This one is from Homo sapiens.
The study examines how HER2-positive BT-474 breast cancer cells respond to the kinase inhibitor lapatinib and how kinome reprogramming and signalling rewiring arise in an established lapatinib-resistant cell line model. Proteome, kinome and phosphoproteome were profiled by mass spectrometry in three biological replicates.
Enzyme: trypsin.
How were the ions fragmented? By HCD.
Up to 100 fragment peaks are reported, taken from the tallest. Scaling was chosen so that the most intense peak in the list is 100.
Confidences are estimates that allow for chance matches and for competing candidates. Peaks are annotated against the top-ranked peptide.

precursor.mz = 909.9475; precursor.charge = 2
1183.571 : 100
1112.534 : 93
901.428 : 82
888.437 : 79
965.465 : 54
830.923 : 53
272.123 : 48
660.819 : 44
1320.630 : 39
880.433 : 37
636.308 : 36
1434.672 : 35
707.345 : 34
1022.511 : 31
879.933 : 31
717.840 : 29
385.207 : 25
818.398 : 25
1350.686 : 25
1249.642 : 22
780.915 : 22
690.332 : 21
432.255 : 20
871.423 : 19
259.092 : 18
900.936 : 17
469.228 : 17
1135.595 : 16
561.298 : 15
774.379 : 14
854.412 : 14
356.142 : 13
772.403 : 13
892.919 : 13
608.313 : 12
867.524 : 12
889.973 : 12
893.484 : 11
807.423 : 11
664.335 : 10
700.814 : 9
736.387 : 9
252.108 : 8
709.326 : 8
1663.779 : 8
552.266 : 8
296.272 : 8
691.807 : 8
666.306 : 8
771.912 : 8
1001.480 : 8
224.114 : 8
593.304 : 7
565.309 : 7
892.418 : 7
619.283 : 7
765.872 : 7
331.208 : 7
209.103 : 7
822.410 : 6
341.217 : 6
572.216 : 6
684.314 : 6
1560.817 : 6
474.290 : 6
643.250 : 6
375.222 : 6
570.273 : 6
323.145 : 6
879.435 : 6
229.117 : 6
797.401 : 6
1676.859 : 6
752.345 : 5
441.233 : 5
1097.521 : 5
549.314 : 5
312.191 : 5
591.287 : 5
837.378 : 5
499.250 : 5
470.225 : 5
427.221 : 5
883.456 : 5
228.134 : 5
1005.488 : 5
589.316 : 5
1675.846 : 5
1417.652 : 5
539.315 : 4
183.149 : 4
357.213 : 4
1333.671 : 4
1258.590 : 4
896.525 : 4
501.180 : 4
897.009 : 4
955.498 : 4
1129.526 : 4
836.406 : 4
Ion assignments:
m/z 209.103: internal HA
m/z 224.114: internal NH-CO
m/z 228.134: internal LN
m/z 252.108: internal NH
m/z 259.092: internal EE
m/z 272.123: b_2
m/z 323.145: internal NHA
m/z 331.208: y_3
m/z 341.217: internal LLN
m/z 357.213: a_3
m/z 385.207: b_3
m/z 432.255: y_4
m/z 499.250: b_4
m/z 561.298: y_5
m/z 608.313: a_5
m/z 619.283: b_5-NH3
m/z 636.308: b_5
m/z 660.819: y_11++
m/z 707.345: b_6
m/z 709.326: y_12-NH3++
m/z 717.840: y_12++
m/z 765.872: y_13-NH3++
m/z 774.379: y_13++
m/z 818.398: y_7
m/z 822.410: y_14-NH3++
m/z 830.923: y_14++
m/z 836.406: b_7-H2O
m/z 854.412: b_7
m/z 900.936: parent-H2O++
m/z 901.428: parent-NH3++
m/z 965.465: y_8
m/z 1001.480: b_8
m/z 1112.534: y_9
m/z 1183.571: y_10
m/z 1258.590: b_10
m/z 1320.630: y_11
m/z 1417.652: y_12-NH3
m/z 1434.672: y_12
Proposed peptide: [Carbamyl]-DLLNHAFFQEETGVR
Certainty: good
Mods: carbamylation on the N-terminus; Molecular formula: C80H119N23O26; Error: +5.9 ppm; Bonds covered: 11 of 14; Source protein: Serine/threonine-protein kinase WNK1 (WNK1, Q9H4A3)